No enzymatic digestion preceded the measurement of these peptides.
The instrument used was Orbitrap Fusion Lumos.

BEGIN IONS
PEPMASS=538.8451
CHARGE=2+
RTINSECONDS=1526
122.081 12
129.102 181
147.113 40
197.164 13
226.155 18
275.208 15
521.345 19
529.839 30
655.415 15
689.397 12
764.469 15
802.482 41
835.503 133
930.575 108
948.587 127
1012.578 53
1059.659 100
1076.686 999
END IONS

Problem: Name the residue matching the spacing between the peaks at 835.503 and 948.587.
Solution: The spacing comes out at 113.084. That corresponds to leucine or isoleucine (L/I), residue mass 113.084.

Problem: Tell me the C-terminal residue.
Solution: It is lysine (K).

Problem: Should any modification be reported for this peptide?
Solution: No reportable modification.

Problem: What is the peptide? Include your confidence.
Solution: {"KIAKDVFKK": "99%"}

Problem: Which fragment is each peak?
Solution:
y1	147.113
y2	275.208
y4	521.345
y6	764.469
y7	835.503
y8	948.587
b6	655.415
b7	802.482
b8	930.575
y1-18	129.102
precursor-18^2+	529.839
precursor	1076.686